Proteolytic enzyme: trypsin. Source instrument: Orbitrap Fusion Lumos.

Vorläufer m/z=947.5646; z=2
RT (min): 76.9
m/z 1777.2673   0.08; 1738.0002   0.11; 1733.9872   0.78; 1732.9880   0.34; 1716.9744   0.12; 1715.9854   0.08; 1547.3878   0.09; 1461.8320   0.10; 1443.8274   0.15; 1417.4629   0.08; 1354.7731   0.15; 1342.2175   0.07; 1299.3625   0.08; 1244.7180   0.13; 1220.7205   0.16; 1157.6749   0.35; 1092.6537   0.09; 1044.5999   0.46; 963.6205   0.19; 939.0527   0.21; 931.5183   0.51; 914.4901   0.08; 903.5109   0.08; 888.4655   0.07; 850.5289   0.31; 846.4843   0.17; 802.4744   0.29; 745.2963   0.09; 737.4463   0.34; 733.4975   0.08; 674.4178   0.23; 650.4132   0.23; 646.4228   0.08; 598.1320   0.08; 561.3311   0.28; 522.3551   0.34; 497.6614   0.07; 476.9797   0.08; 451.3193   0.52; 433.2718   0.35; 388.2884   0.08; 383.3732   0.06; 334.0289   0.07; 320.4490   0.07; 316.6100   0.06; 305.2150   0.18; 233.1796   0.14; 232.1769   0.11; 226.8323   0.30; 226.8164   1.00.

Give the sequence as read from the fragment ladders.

Precursor: m/z 947.5646; charge: 2+; neutral mass: 1893.115 Da.

The y ladder begins at 19.018 (water plus a proton) and is read from the C-terminus:
y1 451.3193: +432.3015 = K(+304.21)
y2 522.3551: +71.0358 = A
y3 650.4132: +128.0581 = Q
y4 737.4463: +87.0331 = S
y5 850.5289: +113.0826 = L/I
y6 963.6205: +113.0916 = L/I
y7 1092.6537: +129.0332 = E
y8 1220.7205: +128.0668 = Q
The gap from the last y ion to the whole peptide (MH+) is 673.40, which corresponds to an unread stretch

b ladder, starting at 1.007 for a proton, read from the N-terminus:
b1 433.2718: +432.2645 = Q with the terminal +304.21
b2 561.3311: +128.0593 = Q
b3 674.4178: +113.0867 = L/I
b4 802.4744: +128.0566 = Q
b5 931.5183: +129.0439 = E
b6 1044.5999: +113.0816 = L/I
b7 1157.6749: +113.0750 = L/I
b8 1244.7180: +87.0431 = S
b10 1443.8274: +199.1094 = possibly A + Q (order not shown)
From the end of the b ladder to the whole peptide (MH+, less water): 432.28 = K(+304.21)

[+304.2071]-QQLQEILSQAK[+304.2071], calculated mass 1893.118 Da, is the peptide that was matched. These steps cannot tell L from I.

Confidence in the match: 0.99
Assignments:
- y1, 451.3193
- y2, 522.3551
- y3, 650.4132
- y4, 737.4463
- y5, 850.5289
- y6, 963.6205
- y7, 1092.6537
- y8, 1220.7205
- b1, 433.2718
- b2, 561.3311
- b3, 674.4178
- b4, 802.4744
- b5, 931.5183
- b6, 1044.5999
- b7, 1157.6749
- b8, 1244.7180
- b10, 1443.8274
- b5-NH3, 914.4901
- b9-H2O, 1354.7731
- a3, 646.4228
- parent-NH3 2+, 939.0527
- whole tag, 305.2150